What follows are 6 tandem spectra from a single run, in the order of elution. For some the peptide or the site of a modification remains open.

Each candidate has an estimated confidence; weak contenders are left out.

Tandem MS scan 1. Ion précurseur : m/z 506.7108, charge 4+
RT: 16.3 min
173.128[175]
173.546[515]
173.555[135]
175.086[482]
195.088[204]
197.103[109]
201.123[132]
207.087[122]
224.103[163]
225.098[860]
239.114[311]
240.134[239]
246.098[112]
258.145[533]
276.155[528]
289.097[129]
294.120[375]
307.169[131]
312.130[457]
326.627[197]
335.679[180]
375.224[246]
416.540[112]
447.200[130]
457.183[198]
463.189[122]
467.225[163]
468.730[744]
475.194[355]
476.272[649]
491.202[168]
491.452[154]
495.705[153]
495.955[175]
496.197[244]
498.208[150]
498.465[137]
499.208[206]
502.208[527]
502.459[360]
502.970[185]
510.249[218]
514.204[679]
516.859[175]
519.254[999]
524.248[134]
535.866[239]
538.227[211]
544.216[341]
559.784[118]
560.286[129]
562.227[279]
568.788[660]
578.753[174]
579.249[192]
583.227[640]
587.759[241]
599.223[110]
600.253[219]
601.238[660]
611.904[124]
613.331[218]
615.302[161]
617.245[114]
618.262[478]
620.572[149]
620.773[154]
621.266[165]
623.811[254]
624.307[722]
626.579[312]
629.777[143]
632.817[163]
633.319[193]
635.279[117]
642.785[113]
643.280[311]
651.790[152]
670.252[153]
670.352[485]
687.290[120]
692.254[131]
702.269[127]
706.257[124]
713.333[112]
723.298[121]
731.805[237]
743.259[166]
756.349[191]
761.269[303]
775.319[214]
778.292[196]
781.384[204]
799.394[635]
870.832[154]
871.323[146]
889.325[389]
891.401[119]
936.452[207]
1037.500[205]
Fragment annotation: none
Likeliest peptide: unidentified

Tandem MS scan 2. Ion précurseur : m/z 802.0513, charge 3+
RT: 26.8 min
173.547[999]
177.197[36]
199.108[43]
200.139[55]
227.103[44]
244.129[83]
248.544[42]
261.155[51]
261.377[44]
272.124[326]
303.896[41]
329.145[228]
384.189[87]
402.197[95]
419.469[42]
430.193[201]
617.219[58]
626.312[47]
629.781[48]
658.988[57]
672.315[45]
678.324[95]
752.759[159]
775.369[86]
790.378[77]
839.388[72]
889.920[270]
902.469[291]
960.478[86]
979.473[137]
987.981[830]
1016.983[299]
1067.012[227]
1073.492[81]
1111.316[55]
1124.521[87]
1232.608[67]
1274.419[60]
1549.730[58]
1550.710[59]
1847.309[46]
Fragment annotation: 199.108 [int TP]; 244.129 [a2]; 261.155 [y2]; 272.124 [b2]; 329.145 [b3]; 402.197 [a4]; 430.193 [b4]; 626.312 [b6]; 775.369 [y14^2+]; 839.388 [y15^2+]; 889.920 [y16^2+]; 902.469 [y8]; 979.473 [y18-17^2+]; 987.981 [y18^2+]; 1067.012 [y20^2+]; 1124.521 [y21^2+]; 1549.730 [y14]
Likeliest peptide: (+57.02)-VDGTPVTQGMETTQPSKQSNNK (confidence 35%)

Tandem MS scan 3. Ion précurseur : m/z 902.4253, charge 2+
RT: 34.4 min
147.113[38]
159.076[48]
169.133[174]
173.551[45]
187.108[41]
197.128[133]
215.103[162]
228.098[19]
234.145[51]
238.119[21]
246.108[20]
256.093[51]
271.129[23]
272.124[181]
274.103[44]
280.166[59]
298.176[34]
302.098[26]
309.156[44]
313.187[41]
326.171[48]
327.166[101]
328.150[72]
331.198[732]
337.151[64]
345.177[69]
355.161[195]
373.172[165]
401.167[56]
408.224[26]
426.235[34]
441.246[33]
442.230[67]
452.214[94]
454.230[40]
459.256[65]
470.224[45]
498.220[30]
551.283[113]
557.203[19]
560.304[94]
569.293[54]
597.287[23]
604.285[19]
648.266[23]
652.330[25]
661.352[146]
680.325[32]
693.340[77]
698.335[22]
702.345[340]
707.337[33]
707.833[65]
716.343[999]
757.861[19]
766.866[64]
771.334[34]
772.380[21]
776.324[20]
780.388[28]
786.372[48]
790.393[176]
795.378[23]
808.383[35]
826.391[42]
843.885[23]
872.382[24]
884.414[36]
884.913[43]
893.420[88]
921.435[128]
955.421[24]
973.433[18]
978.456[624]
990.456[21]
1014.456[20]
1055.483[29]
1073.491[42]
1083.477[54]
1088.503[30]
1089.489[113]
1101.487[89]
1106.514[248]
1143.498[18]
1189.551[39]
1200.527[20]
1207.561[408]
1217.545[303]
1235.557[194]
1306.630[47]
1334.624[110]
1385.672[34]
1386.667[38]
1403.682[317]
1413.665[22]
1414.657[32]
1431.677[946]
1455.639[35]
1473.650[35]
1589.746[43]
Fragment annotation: 147.113 [y1]; 159.076 [int GT]; 169.133 [int PV-28]; 187.108 [a2]; 197.128 [int PV]; 215.103 [b2]; 234.145 [y2]; 256.093 [int DGT-18]; 272.124 [b3]; 274.103 [int DGT]; 280.166 [int TPV-18]; 298.176 [int TPV]; 309.156 [int TQP-18]; 313.187 [y3-18]; 326.171 [int PVT(+27.99)]; 327.166 [int TQP]; 331.198 [y3]; 345.177 [a4]; 355.161 [b4-18]; 373.172 [b4]; 441.246 [y4-18]; 442.230 [y4-17]; 452.214 [b5-18]; 454.230 [int PVT(+27.99)Q]; 459.256 [y4]; 470.224 [b5]; 551.283 [b6-18]; 560.304 [y5]; 569.293 [b6]; 661.352 [y6]; 680.325 [b7-18]; 698.335 [b7]; 707.337 [y13-18^2+]; 707.833 [y13-17^2+]; 716.343 [y13^2+]; 757.861 [y14-18^2+]; 766.866 [y14^2+]; 772.380 [y7-18]; 786.372 [y15-18^2+]; 790.393 [y7]; 795.378 [y15^2+]; 808.383 [b8-18]; 826.391 [b8]; 843.885 [y16-18^2+]; 893.420 [precursor-18^2+]; 921.435 [y8]; 978.456 [y9]; 1014.456 [b10]; 1088.503 [y10-18]; 1089.489 [y10-17]; 1106.514 [y10]; 1143.498 [b11]; 1217.545 [y11-18]; 1235.557 [y11]; 1334.624 [y12]; 1413.665 [y13-18]; 1414.657 [y13-17]; 1431.677 [y13]; 1455.639 [b14-18]; 1473.650 [b14]; 1589.746 [y15]
Likeliest peptide: VDGTPVT(+27.99)QGMETTQPSK (confidence 85%)
Mods: formylation on T7
Molecular formula: C74H122N20O30S
Calculated mass: 1802.8356 Da
Precursor mass error: +0.2 ppm
Cleavages seen: 15 of 16
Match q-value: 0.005

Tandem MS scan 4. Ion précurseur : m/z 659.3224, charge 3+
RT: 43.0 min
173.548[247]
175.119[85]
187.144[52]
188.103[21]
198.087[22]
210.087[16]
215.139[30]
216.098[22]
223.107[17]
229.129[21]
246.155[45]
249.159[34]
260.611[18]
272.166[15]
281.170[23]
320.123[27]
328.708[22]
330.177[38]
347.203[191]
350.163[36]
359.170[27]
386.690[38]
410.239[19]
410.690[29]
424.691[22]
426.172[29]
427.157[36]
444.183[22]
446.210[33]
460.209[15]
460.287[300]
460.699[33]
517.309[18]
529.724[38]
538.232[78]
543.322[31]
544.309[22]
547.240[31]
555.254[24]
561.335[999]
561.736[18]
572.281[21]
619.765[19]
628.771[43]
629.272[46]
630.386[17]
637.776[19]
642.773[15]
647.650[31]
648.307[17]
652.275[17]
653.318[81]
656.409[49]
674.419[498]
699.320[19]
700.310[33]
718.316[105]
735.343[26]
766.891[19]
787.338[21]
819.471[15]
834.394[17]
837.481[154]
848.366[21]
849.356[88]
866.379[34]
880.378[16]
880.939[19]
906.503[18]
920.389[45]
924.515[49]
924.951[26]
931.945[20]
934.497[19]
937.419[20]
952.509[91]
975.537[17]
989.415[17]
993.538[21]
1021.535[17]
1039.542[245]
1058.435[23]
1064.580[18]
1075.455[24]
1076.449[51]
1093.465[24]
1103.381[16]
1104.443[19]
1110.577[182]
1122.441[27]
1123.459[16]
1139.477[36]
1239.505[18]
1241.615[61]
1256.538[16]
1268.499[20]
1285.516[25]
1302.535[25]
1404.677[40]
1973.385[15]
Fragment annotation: 175.119 [y1]; 187.144 [int LT-28]; 188.103 [a2]; 198.087 [b2-18]; 215.139 [int LT]; 216.098 [b2]; 229.129 [y2-17]; 246.155 [y2]; 272.166 [y5-18^2+]; 281.170 [y5^2+]; 328.708 [y6-18^2+]; 330.177 [y3-17]; 347.203 [y3]; 359.170 [b6-18^2+]; 410.239 [y7-18^2+]; 424.691 [b7-18^2+]; 426.172 [b4-18]; 427.157 [b4-17]; 444.183 [b4]; 460.209 [b8-18^2+]; 460.287 [y4]; 460.699 [b8-17^2+]; 543.322 [y5-18]; 544.309 [y5-17]; 555.254 [b5-17]; 561.335 [y5]; 572.281 [b5]; 642.773 [b11-18^2+]; 653.318 [precursor-18^3+]; 656.409 [y6-18]; 674.419 [y6]; 718.316 [b6-17]; 735.343 [b6]; 766.891 [y13^2+]; 819.471 [y7-18]; 837.481 [y7]; 848.366 [b7-18]; 849.356 [b7-17]; 866.379 [b7]; 880.939 [y15^2+]; 906.503 [y8-18]; 920.389 [b8-17]; 924.515 [y8]; 937.419 [b8]; 1021.535 [y9-18]; 1039.542 [y9]; 1110.577 [y10]; 1122.441 [b10-17]; 1139.477 [b10]; 1241.615 [y11]; 1285.516 [b11-17]; 1302.535 [b11]; 1404.677 [y12]
Likeliest peptide: QSNNKYMAS(+27.99)SYLTLTAR (confidence 45%); else QSNNKYMASS(+27.99)YLTLTAR (confidence 45%)
Same sequence; the site is what is uncertain.

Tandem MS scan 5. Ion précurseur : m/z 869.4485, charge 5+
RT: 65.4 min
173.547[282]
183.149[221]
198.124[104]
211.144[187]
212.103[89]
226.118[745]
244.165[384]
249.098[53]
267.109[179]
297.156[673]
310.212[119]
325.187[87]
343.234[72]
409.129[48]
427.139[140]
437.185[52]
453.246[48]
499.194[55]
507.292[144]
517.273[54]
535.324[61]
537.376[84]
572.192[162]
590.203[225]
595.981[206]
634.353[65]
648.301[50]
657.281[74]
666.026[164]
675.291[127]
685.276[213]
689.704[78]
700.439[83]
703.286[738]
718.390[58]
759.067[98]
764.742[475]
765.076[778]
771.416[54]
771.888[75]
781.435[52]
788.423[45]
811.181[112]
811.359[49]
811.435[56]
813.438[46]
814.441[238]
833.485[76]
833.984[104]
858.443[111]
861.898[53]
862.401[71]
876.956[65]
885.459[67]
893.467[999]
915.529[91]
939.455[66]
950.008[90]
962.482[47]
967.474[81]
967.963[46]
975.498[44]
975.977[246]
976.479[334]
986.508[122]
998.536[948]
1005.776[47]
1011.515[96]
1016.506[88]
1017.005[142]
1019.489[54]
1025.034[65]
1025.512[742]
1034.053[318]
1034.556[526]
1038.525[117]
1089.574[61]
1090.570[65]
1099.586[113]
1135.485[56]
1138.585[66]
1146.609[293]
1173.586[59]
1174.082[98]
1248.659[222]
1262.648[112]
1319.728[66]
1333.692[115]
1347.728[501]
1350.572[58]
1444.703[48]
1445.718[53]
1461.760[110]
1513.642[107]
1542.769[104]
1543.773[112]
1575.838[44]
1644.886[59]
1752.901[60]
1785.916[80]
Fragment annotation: 183.149 [int IP-28]; 198.124 [int PQ-28]; 211.144 [int IP]; 212.103 [int PN]; 226.118 [int PQ]; 244.165 [y2]; 249.098 [b2-18]; 267.109 [b2]; 297.156 [int PQA]; 310.212 [int VPL]; 325.187 [int VPQ]; 343.234 [y3]; 409.129 [b3-18]; 427.139 [b3]; 437.185 [int C(+57.02)YI]; 453.246 [int PNIQ]; 507.292 [int PQAPL]; 535.324 [int PLVPQ]; 572.192 [b4-18]; 590.203 [b4]; 595.981 [y15^3+]; 634.353 [y5]; 648.301 [int PSTFSQ]; 666.026 [y17^3+]; 675.291 [a5]; 685.276 [b5-18]; 689.704 [y18^3+]; 703.286 [b5]; 764.742 [y20^3+]; 765.076 [y20^3+ M+1]; 771.416 [y6]; 858.443 [y7]; 861.898 [b14-18^2+]; 862.401 [b14-18^2+ M+1]; 893.467 [y15^2+]; 950.008 [y16^2+]; 975.977 [b16^2+]; 976.479 [b16^2+ M+1]; 986.508 [y8]; 998.536 [y17^2+]; 1016.506 [b17-18^2+]; 1017.005 [b17-18^2+ M+1]; 1025.512 [b17^2+]; 1034.053 [y18^2+]; 1034.556 [y18^2+ M+1]; 1089.574 [y19-17^2+]; 1099.586 [y9]; 1135.485 [b9]; 1146.609 [y20^2+]; 1173.586 [b20^2+]; 1174.082 [b20^2+ M+1]; 1262.648 [y10]; 1333.692 [y11]; 1350.572 [b11]; 1461.760 [y12]; 1513.642 [b12]; 1785.916 [y15]
Likeliest peptide: EHC(+57.02)YIPSTFSQYKVPLVPQAPLPNIQAYLQSHYQVPK at M+2 (confidence 99%)
Mods: carbamidomethylation on C3
Molecular formula: C202H302N50O55S
Calculated mass: 4340.2092 Da
Cleavages seen: 23 of 36
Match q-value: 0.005

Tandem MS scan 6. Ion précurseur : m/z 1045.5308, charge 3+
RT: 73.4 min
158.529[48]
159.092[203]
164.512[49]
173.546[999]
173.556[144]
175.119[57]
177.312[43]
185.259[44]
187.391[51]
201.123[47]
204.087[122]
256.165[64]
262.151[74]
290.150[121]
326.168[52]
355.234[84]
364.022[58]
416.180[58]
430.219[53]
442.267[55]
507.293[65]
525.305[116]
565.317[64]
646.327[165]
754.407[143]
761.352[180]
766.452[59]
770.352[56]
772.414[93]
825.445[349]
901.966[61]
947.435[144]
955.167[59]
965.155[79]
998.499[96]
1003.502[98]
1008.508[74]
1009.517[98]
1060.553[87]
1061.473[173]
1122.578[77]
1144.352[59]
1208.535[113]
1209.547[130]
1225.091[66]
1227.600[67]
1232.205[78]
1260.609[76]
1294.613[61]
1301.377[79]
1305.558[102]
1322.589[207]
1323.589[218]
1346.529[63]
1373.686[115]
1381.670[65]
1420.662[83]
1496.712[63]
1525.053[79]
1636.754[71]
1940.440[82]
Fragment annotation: 159.092 [imm W]; 175.119 [y1]; 262.151 [y2]; 290.150 [b3]; 646.327 [y6]; 761.352 [y7]; 947.435 [y8]; 1008.508 [b10]; 1009.517 [b10 M+1]; 1061.473 [y9]; 1208.535 [y10]; 1209.547 [y10 M+1]; 1305.558 [y11-17]; 1322.589 [y11]; 1323.589 [y11 M+1]; 1636.754 [y14]
Likeliest peptide: AAFFGVTSNLVLYLNSLNFNWDGQQASR at M+2 (confidence 90%)
Mods: none
Molecular formula: C143H210N38O42
Calculated mass: 3131.5465 Da
Cleavages seen: 11 of 27
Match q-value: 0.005

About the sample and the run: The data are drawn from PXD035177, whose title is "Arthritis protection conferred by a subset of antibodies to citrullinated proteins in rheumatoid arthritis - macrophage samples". The origin of the sample is Mus musculus. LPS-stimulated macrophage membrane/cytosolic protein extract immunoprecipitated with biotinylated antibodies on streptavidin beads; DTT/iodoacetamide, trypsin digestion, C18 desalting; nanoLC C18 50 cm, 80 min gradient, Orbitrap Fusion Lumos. Sample conditions: material: macrophage protein extract; treatment: LPS stimulation overnight; dose: 500 ng/ml LPS; extract: immunoprecipitation with biotinylated monoclonal antibody. The peptides result from digestion with trypsin. The mass spectrometer used was Orbitrap Fusion Lumos, with HCD as the fragmentation method.